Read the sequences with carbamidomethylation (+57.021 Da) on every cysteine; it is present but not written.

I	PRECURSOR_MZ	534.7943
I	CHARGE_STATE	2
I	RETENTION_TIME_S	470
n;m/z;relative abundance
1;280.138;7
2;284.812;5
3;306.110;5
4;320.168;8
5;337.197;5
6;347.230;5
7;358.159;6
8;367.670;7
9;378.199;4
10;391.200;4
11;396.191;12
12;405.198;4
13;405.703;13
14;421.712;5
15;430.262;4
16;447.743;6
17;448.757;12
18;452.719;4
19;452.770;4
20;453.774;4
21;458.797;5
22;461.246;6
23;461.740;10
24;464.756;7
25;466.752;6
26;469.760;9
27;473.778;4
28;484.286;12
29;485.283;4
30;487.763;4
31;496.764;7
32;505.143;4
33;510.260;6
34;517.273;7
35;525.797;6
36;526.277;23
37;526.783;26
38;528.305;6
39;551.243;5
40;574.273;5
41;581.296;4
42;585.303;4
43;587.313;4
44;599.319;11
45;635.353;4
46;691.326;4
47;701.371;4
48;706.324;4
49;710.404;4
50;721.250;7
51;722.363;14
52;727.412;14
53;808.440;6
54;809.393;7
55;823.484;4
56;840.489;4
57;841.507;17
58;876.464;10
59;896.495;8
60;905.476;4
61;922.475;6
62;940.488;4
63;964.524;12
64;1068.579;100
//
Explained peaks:
1068.579,p
526.783,p-NH3²⁺ M+1
526.277,p-NH3²⁺
727.412,y6
722.363,b6
484.286,y4
396.191,b7-H2O²⁺
599.319,y5
461.740,b8²⁺
809.393,b7
525.797,p-H2O²⁺
922.475,b8
347.230,y3
840.489,y7
585.303,b5
405.198,b7²⁺
581.296,y5-H2O
Possible sequences:
  NNLKN(deam)HSIK [99%]
Molecular formula: C45H77N15O15
Protein's organism: Brucella abortus
Order taken from the database: none

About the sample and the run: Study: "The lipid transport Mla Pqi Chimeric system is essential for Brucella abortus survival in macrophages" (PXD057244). The sample material stems from Brucella abortus. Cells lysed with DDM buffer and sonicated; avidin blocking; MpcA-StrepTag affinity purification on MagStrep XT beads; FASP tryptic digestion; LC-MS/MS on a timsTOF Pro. Conditions of this sample: material: cell lysate; extract: Strep-tag affinity pull-down of MpcA (MagStrep XT beads). Peptides were produced with trypsin as the protease. Acquired on timsTOF Pro.